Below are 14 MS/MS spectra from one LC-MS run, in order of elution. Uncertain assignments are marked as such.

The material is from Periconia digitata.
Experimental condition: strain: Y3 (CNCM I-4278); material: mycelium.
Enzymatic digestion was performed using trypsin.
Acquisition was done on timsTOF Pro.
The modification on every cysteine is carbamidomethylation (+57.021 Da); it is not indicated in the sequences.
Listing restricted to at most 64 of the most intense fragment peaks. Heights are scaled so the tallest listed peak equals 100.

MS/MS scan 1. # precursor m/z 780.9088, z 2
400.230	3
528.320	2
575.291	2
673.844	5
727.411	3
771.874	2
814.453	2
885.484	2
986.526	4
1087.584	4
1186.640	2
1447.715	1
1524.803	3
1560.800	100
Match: LTCVTTASAQKPQR [firm, 99%]
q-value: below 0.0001
Protein's organism: Periconia digitata
Observed mass: 1559.803 Da
Annotation:
400.230	3 <y3>
528.320	2 <y4>
575.291	2 <b5>
673.844	5 <y12++>
727.411	3 <y6>
771.874	2 <?>
814.453	2 <y7>
885.484	2 <y8>
986.526	4 <y9>
1087.584	4 <y10>
1186.640	2 <y11>
1447.715	1 <y13>
1524.803	3 <?>
1560.800	100 <precursor>

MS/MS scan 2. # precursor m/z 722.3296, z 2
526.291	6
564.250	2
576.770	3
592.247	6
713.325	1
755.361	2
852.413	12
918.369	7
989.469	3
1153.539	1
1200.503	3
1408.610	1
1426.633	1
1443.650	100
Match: YQYHPGGDPNAPK [firm, 99%]
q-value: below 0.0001
Protein's organism: Periconia digitata
Observed mass: 1442.645 Da
Annotation:
526.291	6 <y5>
564.250	2 <a4>
576.770	3 <y11++>
592.247	6 <b4>
713.325	1 <precursor-H2O++>
755.361	2 <y8>
852.413	12 <y9>
918.369	7 <b8>
989.469	3 <y10>
1153.539	1 <?>
1200.503	3 <b11>
1408.610	1 <?>
1426.633	1 <?>
1443.650	100 <precursor>

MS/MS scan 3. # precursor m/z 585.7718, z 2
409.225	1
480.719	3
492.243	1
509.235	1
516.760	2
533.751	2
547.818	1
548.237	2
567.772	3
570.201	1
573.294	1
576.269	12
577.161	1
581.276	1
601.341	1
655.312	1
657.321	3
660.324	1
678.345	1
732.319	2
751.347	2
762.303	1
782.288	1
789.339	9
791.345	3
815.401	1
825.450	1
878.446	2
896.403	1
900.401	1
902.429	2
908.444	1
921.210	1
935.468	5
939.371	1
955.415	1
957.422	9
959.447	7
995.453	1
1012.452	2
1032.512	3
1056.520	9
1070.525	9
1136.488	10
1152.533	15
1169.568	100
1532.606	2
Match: NPGLGYCPHR [good, 90%]
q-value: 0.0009
Protein's organism: Periconia digitata
Observed mass: 1169.529 Da
Annotation:
409.225	1 <y3>
480.719	3 <?>
492.243	1 <?>
509.235	1 <?>
516.760	2 <?>
533.751	2 <?>
547.818	1 <?>
548.237	2 <?>
567.772	3 <?>
570.201	1 <?>
573.294	1 <?>
576.269	12 <?>
577.161	1 <?>
581.276	1 <?>
601.341	1 <?>
655.312	1 <?>
657.321	3 <?>
660.324	1 <?>
678.345	1 <?>
732.319	2 <y5>
751.347	2 <?>
762.303	1 <?>
782.288	1 <?>
789.339	9 <y6>
791.345	3 <?>
815.401	1 <?>
825.450	1 <?>
878.446	2 <?>
896.403	1 <?>
900.401	1 <?>
902.429	2 <y7>
908.444	1 <?>
921.210	1 <?>
935.468	5 <?>
939.371	1 <?>
955.415	1 <?>
957.422	9 <?>
959.447	7 <y8>
995.453	1 <?>
1012.452	2 <?>
1032.512	3 <?>
1056.520	9 <y9>
1070.525	9 <?>
1136.488	10 <?>
1152.533	15 <?>
1169.568	100 <?>
1532.606	2 <?>

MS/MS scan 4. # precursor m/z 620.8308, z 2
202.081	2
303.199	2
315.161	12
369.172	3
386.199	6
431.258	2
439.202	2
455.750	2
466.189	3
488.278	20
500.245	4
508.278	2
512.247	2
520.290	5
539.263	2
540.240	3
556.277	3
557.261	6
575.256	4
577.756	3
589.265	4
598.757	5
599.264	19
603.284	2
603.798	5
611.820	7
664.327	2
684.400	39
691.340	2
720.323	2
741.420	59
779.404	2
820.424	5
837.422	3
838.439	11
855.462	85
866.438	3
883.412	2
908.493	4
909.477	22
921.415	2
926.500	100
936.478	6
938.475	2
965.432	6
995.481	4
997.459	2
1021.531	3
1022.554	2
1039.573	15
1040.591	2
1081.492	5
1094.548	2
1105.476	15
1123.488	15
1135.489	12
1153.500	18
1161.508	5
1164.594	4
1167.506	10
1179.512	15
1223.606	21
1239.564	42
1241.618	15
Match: SNIANGPVGQGVK [firm, 99%]
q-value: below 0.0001
Protein's organism: Periconia digitata
Observed mass: 1239.647 Da
Annotation:
202.081	2 <b2>
303.199	2 <y3>
315.161	12 <b3>
369.172	3 <b4-NH3>
386.199	6 <b4>
431.258	2 <y4>
439.202	2 <?>
455.750	2 <?>
466.189	3 <?>
488.278	20 <y5>
500.245	4 <b5>
508.278	2 <?>
512.247	2 <?>
520.290	5 <y11++>
539.263	2 <?>
540.240	3 <b6-NH3>
556.277	3 <?>
557.261	6 <b6>
575.256	4 <?>
577.756	3 <?>
589.265	4 <?>
598.757	5 <?>
599.264	19 <?>
603.284	2 <?>
603.798	5 <?>
611.820	7 <precursor-H2O++>
664.327	2 <?>
684.400	39 <y7>
691.340	2 <?>
720.323	2 <?>
741.420	59 <y8>
779.404	2 <?>
820.424	5 <?>
837.422	3 <?>
838.439	11 <y9-NH3>
855.462	85 <y9>
866.438	3 <?>
883.412	2 <?>
908.493	4 <?>
909.477	22 <y10-NH3>
921.415	2 <?>
926.500	100 <y10>
936.478	6 <?>
938.475	2 <b10>
965.432	6 <?>
995.481	4 <b11>
997.459	2 <?>
1021.531	3 <?>
1022.554	2 <y11-NH3>
1039.573	15 <y11>
1040.591	2 <?>
1081.492	5 <?>
1094.548	2 <b12>
1105.476	15 <?>
1123.488	15 <?>
1135.489	12 <?>
1153.500	18 <?>
1161.508	5 <?>
1164.594	4 <?>
1167.506	10 <?>
1179.512	15 <?>
1223.606	21 <?>
1239.564	42 <?>
1241.618	15 <?>

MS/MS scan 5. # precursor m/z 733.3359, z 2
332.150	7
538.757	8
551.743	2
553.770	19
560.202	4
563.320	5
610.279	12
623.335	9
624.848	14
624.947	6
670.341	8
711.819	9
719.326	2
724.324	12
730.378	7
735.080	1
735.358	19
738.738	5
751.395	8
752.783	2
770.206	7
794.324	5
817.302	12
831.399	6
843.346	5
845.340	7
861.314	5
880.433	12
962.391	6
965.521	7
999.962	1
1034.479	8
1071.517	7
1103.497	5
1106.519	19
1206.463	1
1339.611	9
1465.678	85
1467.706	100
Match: GASSGPEEGAYIAEK [good, 90%]
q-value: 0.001
Protein's organism: Periconia digitata
Observed mass: 1464.657 Da
Annotation:
332.150	7 <?>
538.757	8 <?>
551.743	2 <?>
553.770	19 <y10++>
560.202	4 <?>
563.320	5 <?>
610.279	12 <?>
623.335	9 <y5>
624.848	14 <?>
624.947	6 <?>
670.341	8 <?>
711.819	9 <?>
719.326	2 <?>
724.324	12 <precursor-H2O++>
730.378	7 <?>
735.080	1 <?>
735.358	19 <?>
738.738	5 <?>
751.395	8 <y7>
752.783	2 <?>
770.206	7 <?>
794.324	5 <?>
817.302	12 <?>
831.399	6 <?>
843.346	5 <b10>
845.340	7 <?>
861.314	5 <?>
880.433	12 <y8>
962.391	6 <?>
965.521	7 <?>
999.962	1 <?>
1034.479	8 <?>
1071.517	7 <?>
1103.497	5 <?>
1106.519	19 <y10>
1206.463	1 <?>
1339.611	9 <?>
1465.678	85 <precursor>
1467.706	100 <?>

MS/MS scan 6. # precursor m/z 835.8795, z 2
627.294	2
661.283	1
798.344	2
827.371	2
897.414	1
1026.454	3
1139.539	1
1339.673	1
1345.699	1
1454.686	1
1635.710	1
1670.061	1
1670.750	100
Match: DTDVTIEVHNGEGER [good, 90%]
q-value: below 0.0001
Protein's organism: Periconia digitata
Observed mass: 1669.744 Da
Annotation:
627.294	2 <b6-H2O>
661.283	1 <y6>
798.344	2 <y7>
827.371	2 <precursor-NH3++>
897.414	1 <y8>
1026.454	3 <y9>
1139.539	1 <y10>
1339.673	1 <?>
1345.699	1 <?>
1454.686	1 <y13>
1635.710	1 <?>
1670.061	1 <?>
1670.750	100 <precursor>

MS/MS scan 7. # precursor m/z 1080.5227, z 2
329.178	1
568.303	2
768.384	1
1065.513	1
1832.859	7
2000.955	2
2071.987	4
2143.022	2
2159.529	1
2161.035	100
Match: APAAEAEKPAEPAEETPAAPAAA [tentative, 60%] / something unlisted [tentative, 40%]
Observed mass: 2159.031 Da
Annotation:
329.178	1 <y4>
568.303	2 <y7>
768.384	1 <b8>
1065.513	1 <b11>
1832.859	7 <y19-NH3>
2000.955	2 <?>
2071.987	4 <y22-NH3>
2143.022	2 <?>
2159.529	1 <?>
2161.035	100 <?>

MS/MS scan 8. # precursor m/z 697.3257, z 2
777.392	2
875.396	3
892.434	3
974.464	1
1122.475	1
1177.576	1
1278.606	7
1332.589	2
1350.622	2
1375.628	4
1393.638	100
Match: DTWVDEYGRPR [good, 90%]
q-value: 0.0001
Protein's organism: Periconia digitata
Observed mass: 1392.637 Da
Annotation:
777.392	2 <y6>
875.396	3 <y7-NH3>
892.434	3 <y7>
974.464	1 <y8-NH3>
1122.475	1 <b9>
1177.576	1 <y9>
1278.606	7 <y10>
1332.589	2 <?>
1350.622	2 <?>
1375.628	4 <?>
1393.638	100 <precursor>

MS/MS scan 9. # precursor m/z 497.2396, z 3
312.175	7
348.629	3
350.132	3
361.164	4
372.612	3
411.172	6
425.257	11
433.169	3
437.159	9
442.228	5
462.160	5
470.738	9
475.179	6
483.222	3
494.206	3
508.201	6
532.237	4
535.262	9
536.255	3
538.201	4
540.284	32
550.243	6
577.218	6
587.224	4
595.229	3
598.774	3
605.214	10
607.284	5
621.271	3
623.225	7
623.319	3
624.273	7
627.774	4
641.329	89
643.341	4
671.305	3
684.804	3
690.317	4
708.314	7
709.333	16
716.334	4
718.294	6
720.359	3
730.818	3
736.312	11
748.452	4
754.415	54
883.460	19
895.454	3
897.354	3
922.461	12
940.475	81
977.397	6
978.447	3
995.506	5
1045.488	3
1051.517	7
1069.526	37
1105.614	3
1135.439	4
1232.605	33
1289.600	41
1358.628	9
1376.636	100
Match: LSGYEGEITDLHR [firm, 99%]
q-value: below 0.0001
Protein's organism: Periconia digitata
Observed mass: 1488.697 Da
Annotation:
312.175	7 <y2>
348.629	3 <?>
350.132	3 <int. GYE>
361.164	4 <?>
372.612	3 <?>
411.172	6 <?>
425.257	11 <y3>
433.169	3 <?>
437.159	9 <?>
442.228	5 <y7++>
462.160	5 <?>
470.738	9 <y8++>
475.179	6 <?>
483.222	3 <?>
494.206	3 <?>
508.201	6 <?>
532.237	4 <b5-H2O>
535.262	9 <y9++>
536.255	3 <?>
538.201	4 <?>
540.284	32 <y4>
550.243	6 <b5>
577.218	6 <?>
587.224	4 <?>
595.229	3 <?>
598.774	3 <?>
605.214	10 <?>
607.284	5 <?>
621.271	3 <?>
623.225	7 <?>
623.319	3 <y5-H2O>
624.273	7 <?>
627.774	4 <?>
641.329	89 <y5>
643.341	4 <?>
671.305	3 <?>
684.804	3 <?>
690.317	4 <?>
708.314	7 <a7>
709.333	16 <?>
716.334	4 <?>
718.294	6 <b7-H2O>
720.359	3 <?>
730.818	3 <?>
736.312	11 <b7>
748.452	4 <?>
754.415	54 <y6>
883.460	19 <y7>
895.454	3 <?>
897.354	3 <?>
922.461	12 <y8-H2O>
940.475	81 <y8>
977.397	6 <?>
978.447	3 <?>
995.506	5 <?>
1045.488	3 <?>
1051.517	7 <y9-H2O>
1069.526	37 <y9>
1105.614	3 <?>
1135.439	4 <?>
1232.605	33 <y10>
1289.600	41 <y11>
1358.628	9 <y12-H2O>
1376.636	100 <y12>

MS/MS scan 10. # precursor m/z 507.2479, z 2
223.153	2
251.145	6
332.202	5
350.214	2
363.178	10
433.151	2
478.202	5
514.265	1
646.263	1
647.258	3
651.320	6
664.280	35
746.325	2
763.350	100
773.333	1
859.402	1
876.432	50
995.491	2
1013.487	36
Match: HLVWDMGR [firm, 99%]
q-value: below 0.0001
Protein's organism: Periconia digitata
Observed mass: 1012.481 Da
Annotation:
223.153	2 <a2>
251.145	6 <b2>
332.202	5 <b3-H2O>
350.214	2 <b3>
363.178	10 <y3>
433.151	2 <int. WDM>
478.202	5 <y4>
514.265	1 <int. LVWD>
646.263	1 <?>
647.258	3 <y5-NH3>
651.320	6 <b5>
664.280	35 <y5>
746.325	2 <y6-NH3>
763.350	100 <y6>
773.333	1 <?>
859.402	1 <y7-NH3>
876.432	50 <y7>
995.491	2 <?>
1013.487	36 <precursor>

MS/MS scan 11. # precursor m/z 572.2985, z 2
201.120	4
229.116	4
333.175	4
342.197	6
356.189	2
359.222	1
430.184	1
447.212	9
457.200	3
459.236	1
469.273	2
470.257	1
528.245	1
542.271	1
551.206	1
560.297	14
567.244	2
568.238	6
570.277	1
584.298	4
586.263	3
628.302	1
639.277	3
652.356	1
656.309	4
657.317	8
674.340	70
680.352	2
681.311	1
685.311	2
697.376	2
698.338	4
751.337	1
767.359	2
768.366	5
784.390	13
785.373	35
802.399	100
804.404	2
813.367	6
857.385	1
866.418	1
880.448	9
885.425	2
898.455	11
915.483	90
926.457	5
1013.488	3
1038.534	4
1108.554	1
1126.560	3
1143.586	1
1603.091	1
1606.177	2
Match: DIIQNLNDAK [firm, 99%]
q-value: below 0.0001
Protein's organism: Periconia digitata
Observed mass: 1142.582 Da
Annotation:
201.120	4 <a2>
229.116	4 <b2>
333.175	4 <y3>
342.197	6 <b3>
356.189	2 <int. IQN>
359.222	1 <?>
430.184	1 <y4-NH3>
447.212	9 <y4>
457.200	3 <int. NLND>
459.236	1 <?>
469.273	2 <int. IIQN>
470.257	1 <b4>
528.245	1 <?>
542.271	1 <?>
551.206	1 <?>
560.297	14 <y5>
567.244	2 <?>
568.238	6 <?>
570.277	1 <?>
584.298	4 <b5>
586.263	3 <?>
628.302	1 <?>
639.277	3 <?>
652.356	1 <?>
656.309	4 <?>
657.317	8 <y6-NH3>
674.340	70 <y6>
680.352	2 <b6-NH3>
681.311	1 <?>
685.311	2 <?>
697.376	2 <b6>
698.338	4 <?>
751.337	1 <?>
767.359	2 <?>
768.366	5 <?>
784.390	13 <y7-H2O>
785.373	35 <y7-NH3>
802.399	100 <y7>
804.404	2 <?>
813.367	6 <?>
857.385	1 <?>
866.418	1 <?>
880.448	9 <?>
885.425	2 <?>
898.455	11 <y8-NH3>
915.483	90 <y8>
926.457	5 <b8>
1013.488	3 <?>
1038.534	4 <?>
1108.554	1 <?>
1126.560	3 <?>
1143.586	1 <precursor>
1603.091	1 <?>
1606.177	2 <?>

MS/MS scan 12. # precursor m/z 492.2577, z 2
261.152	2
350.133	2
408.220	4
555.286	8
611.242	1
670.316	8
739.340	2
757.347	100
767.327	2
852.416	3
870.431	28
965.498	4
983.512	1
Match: LLSDFFGGK [firm, 99%]
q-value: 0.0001
Protein's organism: Periconia digitata
Observed mass: 982.501 Da
Annotation:
261.152	2 <y3>
350.133	2 <int. SDF>
408.220	4 <y4>
555.286	8 <y5>
611.242	1 <?>
670.316	8 <y6>
739.340	2 <y7-H2O>
757.347	100 <y7>
767.327	2 <?>
852.416	3 <y8-H2O>
870.431	28 <y8>
965.498	4 <?>
983.512	1 <precursor>

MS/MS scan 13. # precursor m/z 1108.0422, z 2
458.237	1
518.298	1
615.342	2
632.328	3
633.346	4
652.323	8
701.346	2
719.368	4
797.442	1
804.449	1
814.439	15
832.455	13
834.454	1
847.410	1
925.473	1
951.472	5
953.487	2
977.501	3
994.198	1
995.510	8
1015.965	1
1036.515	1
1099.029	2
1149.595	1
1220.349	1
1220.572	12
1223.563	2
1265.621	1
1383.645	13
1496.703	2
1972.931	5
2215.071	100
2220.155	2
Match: GSVQFLSIYPGDPTTPGYTSK [good, 90%]
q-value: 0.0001
Protein's organism: Periconia digitata
Observed mass: 2214.070 Da
Annotation:
458.237	1 <?>
518.298	1 <?>
615.342	2 <?>
632.328	3 <b6>
633.346	4 <?>
652.323	8 <y6>
701.346	2 <b7-H2O>
719.368	4 <b7>
797.442	1 <?>
804.449	1 <?>
814.439	15 <b8-H2O>
832.455	13 <b8>
834.454	1 <?>
847.410	1 <?>
925.473	1 <?>
951.472	5 <y9>
953.487	2 <?>
977.501	3 <b9-H2O>
994.198	1 <?>
995.510	8 <b9>
1015.965	1 <?>
1036.515	1 <?>
1099.029	2 <precursor-H2O++>
1149.595	1 <b11>
1220.349	1 <?>
1220.572	12 <y12>
1223.563	2 <?>
1265.621	1 <?>
1383.645	13 <y13>
1496.703	2 <y14>
1972.931	5 <?>
2215.071	100 <precursor>
2220.155	2 <?>

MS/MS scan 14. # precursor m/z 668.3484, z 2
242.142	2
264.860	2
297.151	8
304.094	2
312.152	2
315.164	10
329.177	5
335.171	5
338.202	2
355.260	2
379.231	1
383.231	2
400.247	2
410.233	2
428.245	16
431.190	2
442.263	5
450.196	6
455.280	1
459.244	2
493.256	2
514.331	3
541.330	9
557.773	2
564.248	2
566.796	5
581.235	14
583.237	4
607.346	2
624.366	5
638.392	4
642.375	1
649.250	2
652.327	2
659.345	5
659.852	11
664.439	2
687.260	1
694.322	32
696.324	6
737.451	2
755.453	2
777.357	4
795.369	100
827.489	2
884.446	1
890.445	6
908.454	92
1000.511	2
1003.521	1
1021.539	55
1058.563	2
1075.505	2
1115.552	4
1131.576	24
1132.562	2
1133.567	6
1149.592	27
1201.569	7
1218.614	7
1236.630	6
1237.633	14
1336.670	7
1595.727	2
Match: TVNLIKEEMMK [good, 85%] / something unlisted [speculative, 15%]
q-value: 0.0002
Protein's organism: Periconia digitata
Observed mass: 1334.682 Da
Annotation:
242.142	2 <?>
264.860	2 <?>
297.151	8 <b3-H2O>
304.094	2 <?>
312.152	2 <?>
315.164	10 <b3>
329.177	5 <?>
335.171	5 <?>
338.202	2 <?>
355.260	2 <?>
379.231	1 <?>
383.231	2 <?>
400.247	2 <?>
410.233	2 <b4-H2O>
428.245	16 <b4>
431.190	2 <?>
442.263	5 <?>
450.196	6 <?>
455.280	1 <?>
459.244	2 <?>
493.256	2 <?>
514.331	3 <?>
541.330	9 <b5>
557.773	2 <?>
564.248	2 <?>
566.796	5 <?>
581.235	14 <?>
583.237	4 <?>
607.346	2 <?>
624.366	5 <?>
638.392	4 <?>
642.375	1 <?>
649.250	2 <?>
652.327	2 <?>
659.345	5 <precursor-H2O++>
659.852	11 <?>
664.439	2 <?>
687.260	1 <?>
694.322	32 <?>
696.324	6 <?>
737.451	2 <?>
755.453	2 <?>
777.357	4 <y6-H2O>
795.369	100 <y6>
827.489	2 <?>
884.446	1 <?>
890.445	6 <y7-H2O>
908.454	92 <y7>
1000.511	2 <?>
1003.521	1 <y8-H2O>
1021.539	55 <y8>
1058.563	2 <?>
1075.505	2 <?>
1115.552	4 <?>
1131.576	24 <?>
1132.562	2 <?>
1133.567	6 <?>
1149.592	27 <?>
1201.569	7 <?>
1218.614	7 <?>
1236.630	6 <?>
1237.633	14 <?>
1336.670	7 <?>
1595.727	2 <?>